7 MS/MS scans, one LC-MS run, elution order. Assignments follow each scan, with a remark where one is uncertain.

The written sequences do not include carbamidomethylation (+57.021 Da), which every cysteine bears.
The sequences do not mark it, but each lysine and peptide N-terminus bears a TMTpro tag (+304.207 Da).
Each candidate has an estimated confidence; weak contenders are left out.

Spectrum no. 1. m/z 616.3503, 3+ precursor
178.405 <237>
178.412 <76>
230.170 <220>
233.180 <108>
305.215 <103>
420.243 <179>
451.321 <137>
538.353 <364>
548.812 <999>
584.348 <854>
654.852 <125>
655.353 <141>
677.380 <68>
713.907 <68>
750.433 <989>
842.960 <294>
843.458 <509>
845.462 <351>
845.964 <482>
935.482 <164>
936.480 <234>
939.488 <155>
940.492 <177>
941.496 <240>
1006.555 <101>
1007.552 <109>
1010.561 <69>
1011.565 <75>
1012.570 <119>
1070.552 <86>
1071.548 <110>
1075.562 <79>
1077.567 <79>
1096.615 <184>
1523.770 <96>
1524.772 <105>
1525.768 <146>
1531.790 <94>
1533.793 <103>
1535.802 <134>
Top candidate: DKEDPDSK at M+1, probable
Modified residues: only the fixed ones
Protein's organism: Homo sapiens
Neutral mass: 1846.029 Da (M+1 peak)
Residues whose order the peaks leave open: K2-D4, P5-D6
Fragment assignments:
178.405 <237> "none"
178.412 <76> "none"
230.170 <220> "none"
233.180 <108> "none"
305.215 <103> "tag ion"
420.243 <179> "b1"
451.321 <137> "y1"
538.353 <364> "y2"
548.812 <999> "b4++"
584.348 <854> "none"
654.852 <125> "b6++"
655.353 <141> "b6++ 13C"
677.380 <68> "KED internal"
713.907 <68> "y7++"
750.433 <989> "y4"
842.960 <294> "none"
843.458 <509> "none"
845.462 <351> "none"
845.964 <482> "none"
935.482 <164> "none"
936.480 <234> "none"
939.488 <155> "none"
940.492 <177> "none"
941.496 <240> "none"
1006.555 <101> "none"
1007.552 <109> "none"
1010.561 <69> "none"
1011.565 <75> "none"
1012.570 <119> "none"
1070.552 <86> "none"
1071.548 <110> "none"
1075.562 <79> "none"
1077.567 <79> "none"
1096.615 <184> "b4"
1523.770 <96> "none"
1524.772 <105> "none"
1525.768 <146> "none"
1531.790 <94> "none"
1533.793 <103> "none"
1535.802 <134> "none"

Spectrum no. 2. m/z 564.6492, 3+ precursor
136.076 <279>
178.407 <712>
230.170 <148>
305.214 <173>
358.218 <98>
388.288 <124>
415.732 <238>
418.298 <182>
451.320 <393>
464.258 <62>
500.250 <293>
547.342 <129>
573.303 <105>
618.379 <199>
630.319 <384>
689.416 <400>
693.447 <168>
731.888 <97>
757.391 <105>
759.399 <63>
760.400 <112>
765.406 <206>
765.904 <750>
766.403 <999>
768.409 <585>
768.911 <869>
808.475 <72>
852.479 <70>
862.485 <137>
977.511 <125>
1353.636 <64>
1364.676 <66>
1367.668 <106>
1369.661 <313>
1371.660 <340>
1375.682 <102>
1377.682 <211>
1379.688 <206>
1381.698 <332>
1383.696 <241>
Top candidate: LEVTDDLEK with a sodium ion in place of a proton (+21.982 Da); the site is not settled, uncertain
Neutral mass: 1690.926 Da
Fragment assignments:
136.076 <279> "none"
178.407 <712> "none"
230.170 <148> "none"
305.214 <173> "tag ion"
358.218 <98> "none"
388.288 <124> "none"
415.732 <238> "y4++"
418.298 <182> "b1"
451.320 <393> "y1"
464.258 <62> "none"
500.250 <293> "none"
547.342 <129> "b2"
573.303 <105> "y7++"
618.379 <199> "none"
630.319 <384> "none"
689.416 <400> "none"
693.447 <168> "y3"
731.888 <97> "none"
757.391 <105> "none"
759.399 <63> "none"
760.400 <112> "none"
765.406 <206> "none"
765.904 <750> "none"
766.403 <999> "none"
768.409 <585> "none"
768.911 <869> "none"
808.475 <72> "none"
852.479 <70> "none"
862.485 <137> "b5"
977.511 <125> "none"
1353.636 <64> "none"
1364.676 <66> "none"
1367.668 <106> "none"
1369.661 <313> "none"
1371.660 <340> "none"
1375.682 <102> "none"
1377.682 <211> "none"
1379.688 <206> "none"
1381.698 <332> "none"
1383.696 <241> "none"

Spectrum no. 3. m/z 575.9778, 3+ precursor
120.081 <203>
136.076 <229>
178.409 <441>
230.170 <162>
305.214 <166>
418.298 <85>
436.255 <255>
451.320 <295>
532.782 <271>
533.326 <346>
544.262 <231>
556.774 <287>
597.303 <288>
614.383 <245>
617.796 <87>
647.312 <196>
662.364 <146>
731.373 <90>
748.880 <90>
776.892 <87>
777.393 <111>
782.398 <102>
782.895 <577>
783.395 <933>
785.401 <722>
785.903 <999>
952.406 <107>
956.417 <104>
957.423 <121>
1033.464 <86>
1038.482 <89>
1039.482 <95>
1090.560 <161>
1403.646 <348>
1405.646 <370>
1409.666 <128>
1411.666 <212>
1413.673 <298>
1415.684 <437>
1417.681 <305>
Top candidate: LDEALEDYK, carrying a sodium ion in place of a proton (+21.982 Da) at an undetermined site, probable
Protein's organism: Homo sapiens
Neutral mass: 1724.912 Da
Fragment assignments:
120.081 <203> "none"
136.076 <229> "Y immonium"
178.409 <441> "none"
230.170 <162> "none"
305.214 <166> "tag ion"
418.298 <85> "b1"
436.255 <255> "none"
451.320 <295> "y1"
532.782 <271> "y6++"
533.326 <346> "b2"
544.262 <231> "none"
556.774 <287> "none"
597.303 <288> "y7++"
614.383 <245> "y2"
617.796 <87> "none"
647.312 <196> "none"
662.364 <146> "b3"
731.373 <90> "none"
748.880 <90> "none"
776.892 <87> "none"
777.393 <111> "none"
782.398 <102> "none"
782.895 <577> "none"
783.395 <933> "none"
785.401 <722> "none"
785.903 <999> "none"
952.406 <107> "none"
956.417 <104> "none"
957.423 <121> "none"
1033.464 <86> "none"
1038.482 <89> "none"
1039.482 <95> "none"
1090.560 <161> "none"
1403.646 <348> "none"
1405.646 <370> "none"
1409.666 <128> "none"
1411.666 <212> "none"
1413.673 <298> "none"
1415.684 <437> "none"
1417.681 <305> "none"

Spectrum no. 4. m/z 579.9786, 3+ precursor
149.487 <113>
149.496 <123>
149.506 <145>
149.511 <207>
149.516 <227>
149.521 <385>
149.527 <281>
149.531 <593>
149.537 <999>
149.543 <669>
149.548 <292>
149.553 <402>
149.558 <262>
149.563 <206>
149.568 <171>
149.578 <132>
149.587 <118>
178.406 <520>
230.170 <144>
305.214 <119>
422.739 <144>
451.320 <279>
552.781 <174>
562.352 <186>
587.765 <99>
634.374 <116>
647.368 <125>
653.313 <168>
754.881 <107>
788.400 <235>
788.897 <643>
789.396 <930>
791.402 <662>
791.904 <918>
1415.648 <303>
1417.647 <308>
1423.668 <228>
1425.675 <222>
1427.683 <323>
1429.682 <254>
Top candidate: unknown
Neutral mass: 1736.914 Da

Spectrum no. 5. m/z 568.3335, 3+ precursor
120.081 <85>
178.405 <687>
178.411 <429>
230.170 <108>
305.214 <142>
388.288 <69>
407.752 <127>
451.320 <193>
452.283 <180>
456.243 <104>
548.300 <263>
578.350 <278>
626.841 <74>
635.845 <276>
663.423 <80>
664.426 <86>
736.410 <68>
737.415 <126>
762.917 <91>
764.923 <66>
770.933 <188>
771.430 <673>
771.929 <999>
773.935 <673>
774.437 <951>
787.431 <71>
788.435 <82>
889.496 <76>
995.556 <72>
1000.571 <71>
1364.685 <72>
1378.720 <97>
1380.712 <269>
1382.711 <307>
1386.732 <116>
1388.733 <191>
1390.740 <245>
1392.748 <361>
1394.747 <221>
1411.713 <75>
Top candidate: unidentified
Neutral mass: 1701.979 Da

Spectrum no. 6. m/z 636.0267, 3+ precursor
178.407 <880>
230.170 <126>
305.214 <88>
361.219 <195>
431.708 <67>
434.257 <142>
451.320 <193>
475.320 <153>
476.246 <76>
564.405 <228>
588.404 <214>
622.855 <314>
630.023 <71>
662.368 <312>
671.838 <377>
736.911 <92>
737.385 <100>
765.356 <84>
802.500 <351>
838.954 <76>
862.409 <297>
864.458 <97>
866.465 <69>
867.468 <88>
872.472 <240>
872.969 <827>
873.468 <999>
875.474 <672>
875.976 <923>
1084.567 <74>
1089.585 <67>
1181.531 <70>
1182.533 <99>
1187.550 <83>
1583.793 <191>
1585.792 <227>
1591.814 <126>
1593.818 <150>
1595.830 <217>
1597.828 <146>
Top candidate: ELDTVTLEDIK with a sodium ion in place of a proton (+21.982 Da); the site is not settled, outside chance
Neutral mass: 1905.058 Da
Fragment assignments:
178.407 <880> "none"
230.170 <126> "none"
305.214 <88> "tag ion"
361.219 <195> "none"
431.708 <67> "none"
434.257 <142> "b1"
451.320 <193> "y1"
475.320 <153> "none"
476.246 <76> "none"
564.405 <228> "y2"
588.404 <214> "none"
622.855 <314> "y8++"
630.023 <71> "parent-H2O+++"
662.368 <312> "b3"
671.838 <377> "none"
736.911 <92> "y10++"
737.385 <100> "none"
765.356 <84> "none"
802.500 <351> "none"
838.954 <76> "none"
862.409 <297> "none"
864.458 <97> "none"
866.465 <69> "none"
867.468 <88> "none"
872.472 <240> "none"
872.969 <827> "none"
873.468 <999> "none"
875.474 <672> "none"
875.976 <923> "none"
1084.567 <74> "none"
1089.585 <67> "none"
1181.531 <70> "none"
1182.533 <99> "none"
1187.550 <83> "none"
1583.793 <191> "none"
1585.792 <227> "none"
1591.814 <126> "none"
1593.818 <150> "none"
1595.830 <217> "none"
1597.828 <146> "none"

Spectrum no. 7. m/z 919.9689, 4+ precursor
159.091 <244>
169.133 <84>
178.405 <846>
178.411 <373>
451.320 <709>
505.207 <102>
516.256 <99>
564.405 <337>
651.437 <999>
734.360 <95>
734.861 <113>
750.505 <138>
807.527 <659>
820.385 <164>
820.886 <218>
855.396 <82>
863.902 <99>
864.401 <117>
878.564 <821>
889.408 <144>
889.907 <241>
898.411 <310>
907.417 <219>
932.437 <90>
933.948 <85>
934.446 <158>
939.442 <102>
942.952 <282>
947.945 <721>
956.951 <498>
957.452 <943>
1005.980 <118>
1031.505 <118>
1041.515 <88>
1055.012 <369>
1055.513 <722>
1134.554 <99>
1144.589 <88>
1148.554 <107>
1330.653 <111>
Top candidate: SCHGWVLGEHGDSSVPVWSGM(+15.99)NVAGVSLK, probable; alternatively SCHGWVLGEHGDSSVPVW(+15.99)SGMNVAGVSLK, outside chance
Localization is not certain.
Modified residues: oxidation on M21
Protein's organism: Homo sapiens
Neutral mass: 3675.846 Da
Residues whose order the peaks leave open: S1-W5, G8-E9, G11-D12, P16-V17, W18-V23
Fragment assignments, taking the likeliest candidate:
159.091 <244> "W immonium"
169.133 <84> "none"
178.405 <846> "none"
178.411 <373> "none"
451.320 <709> "y1"
505.207 <102> "none"
516.256 <99> "b6++"
564.405 <337> "y2"
651.437 <999> "y3"
734.360 <95> "b10++"
734.861 <113> "b10++ 13C"
750.505 <138> "y4"
807.527 <659> "y5"
820.385 <164> "b12++"
820.886 <218> "b12++ 13C"
855.396 <82> "none"
863.902 <99> "b13++"
864.401 <117> "b13++ 13C"
878.564 <821> "y6"
889.408 <144> "none"
889.907 <241> "none"
898.411 <310> "b14-H2O++"
907.417 <219> "b14++"
932.437 <90> "b5"
933.948 <85> "none"
934.446 <158> "none"
939.442 <102> "none"
942.952 <282> "none"
947.945 <721> "b15-H2O++"
956.951 <498> "b15++"
957.452 <943> "b24+++"
1005.980 <118> "none"
1031.505 <118> "b6"
1041.515 <88> "none"
1055.012 <369> "b17++"
1055.513 <722> "b17++ 13C"
1134.554 <99> "none"
1144.589 <88> "b7"
1148.554 <107> "none"
1330.653 <111> "b9"

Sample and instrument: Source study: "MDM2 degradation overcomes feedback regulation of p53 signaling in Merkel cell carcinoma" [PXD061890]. Sample from Homo sapiens. The study tests whether degrading MDM2 (KTX-049, KT-253) activates p53 more potently than inhibiting it (DS-3032) in Merkel cell carcinoma. In this dataset, virus-positive MCC cell lines MKL-1 and WaGa were treated in triplicate with DMSO, KTX-049 or DS-3032 for 1 or 24 h. Their proteomes were profiled by TMT multiplexing, with each run being one fraction of a cell-line plex. Protease: trypsin. Instrument used: Orbitrap Fusion Lumos. Fragmentation used: HCD.